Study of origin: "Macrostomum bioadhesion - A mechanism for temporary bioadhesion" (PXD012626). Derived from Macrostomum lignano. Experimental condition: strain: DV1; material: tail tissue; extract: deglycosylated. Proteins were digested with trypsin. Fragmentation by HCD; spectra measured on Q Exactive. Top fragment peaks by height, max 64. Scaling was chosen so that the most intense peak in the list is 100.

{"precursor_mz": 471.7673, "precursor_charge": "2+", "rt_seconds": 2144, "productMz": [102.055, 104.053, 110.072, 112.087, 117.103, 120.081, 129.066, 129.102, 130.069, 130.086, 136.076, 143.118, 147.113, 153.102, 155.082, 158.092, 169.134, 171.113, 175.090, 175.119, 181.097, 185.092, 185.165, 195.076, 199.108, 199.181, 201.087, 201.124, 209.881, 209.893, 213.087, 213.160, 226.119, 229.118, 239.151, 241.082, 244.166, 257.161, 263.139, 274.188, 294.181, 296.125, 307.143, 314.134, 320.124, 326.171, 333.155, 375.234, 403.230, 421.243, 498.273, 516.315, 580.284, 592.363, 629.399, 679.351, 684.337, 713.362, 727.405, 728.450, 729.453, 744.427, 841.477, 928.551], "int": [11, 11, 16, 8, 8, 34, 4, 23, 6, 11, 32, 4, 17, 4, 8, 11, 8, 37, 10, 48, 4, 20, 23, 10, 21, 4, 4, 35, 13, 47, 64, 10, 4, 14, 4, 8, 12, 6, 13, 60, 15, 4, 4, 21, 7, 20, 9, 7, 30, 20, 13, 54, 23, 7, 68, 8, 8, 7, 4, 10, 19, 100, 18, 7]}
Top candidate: TPDLIEVR
Estimated confidence: confident
Not ruled out: -
Modified residues: none; Mass error: +2.0 ppm; Intensity explained: 58%; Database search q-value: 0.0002; Neutral mass: 941.520 Da; Residues whose order the peaks leave open: none
Peak annotations:
immonium E 102.06
immonium R-NH3 112.09
y(1)-NH3 158.09
a(2) 171.11
y(1) 175.12
b(2)-H2O 181.10
PD-CO internal 185.09
b(2) 199.11
DL-CO internal 201.12
PD internal 213.09
DL internal 229.12
y(2)-NH3 257.16
y(2) 274.19
b(3)-H2O 296.13
b(3) 314.13
PDL internal 326.17
y(3) 403.23
y(7) 2+ 421.24
y(4) 516.32
y(5) 629.40
y(6)-NH3 727.41
y(6) 744.43
y(7) 841.48